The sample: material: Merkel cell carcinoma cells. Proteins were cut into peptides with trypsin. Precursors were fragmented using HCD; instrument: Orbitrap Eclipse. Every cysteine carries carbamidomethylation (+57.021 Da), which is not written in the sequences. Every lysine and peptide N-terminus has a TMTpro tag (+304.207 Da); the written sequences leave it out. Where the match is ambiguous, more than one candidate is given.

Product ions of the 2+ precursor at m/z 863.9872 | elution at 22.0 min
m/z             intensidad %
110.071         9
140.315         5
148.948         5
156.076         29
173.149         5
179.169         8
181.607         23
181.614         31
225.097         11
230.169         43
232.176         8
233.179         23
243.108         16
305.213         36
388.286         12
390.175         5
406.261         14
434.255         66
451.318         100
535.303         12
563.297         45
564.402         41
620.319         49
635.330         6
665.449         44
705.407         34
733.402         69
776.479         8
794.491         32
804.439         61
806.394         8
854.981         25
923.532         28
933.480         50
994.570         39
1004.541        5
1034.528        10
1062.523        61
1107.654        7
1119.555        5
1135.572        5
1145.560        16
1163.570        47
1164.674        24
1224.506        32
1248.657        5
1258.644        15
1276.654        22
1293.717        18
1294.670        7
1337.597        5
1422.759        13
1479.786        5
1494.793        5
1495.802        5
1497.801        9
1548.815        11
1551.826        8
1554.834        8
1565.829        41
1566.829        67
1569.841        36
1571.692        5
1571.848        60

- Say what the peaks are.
  305.213	tag ion
406.261	a1+
434.255	b1+
451.318	y1+
535.303	a2+
563.297	b2+
564.402	y2+
620.319	b3+
665.449	y3+
705.407	a4+
733.402	b4+
776.479	y4-H2O+
794.491	y4+
804.439	b5+
854.981	precursor-H2O++
923.532	y5+
933.480	b6+
994.570	y6+
1034.528	a7+
1062.523	b7+
1107.654	y7+
1135.572	a8+
1145.560	b8-H2O+
1163.570	b8+
1164.674	y8+
1248.657	a9+
1258.644	b9-H2O+
1276.654	b9+
1293.717	y9+

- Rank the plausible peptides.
  EEGLAEETLK
Assignment confidence: near certain, 99%
Also possible: none found

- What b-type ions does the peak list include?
  b1, b2, b3, b4, b5, b6, b7, b8 and b9.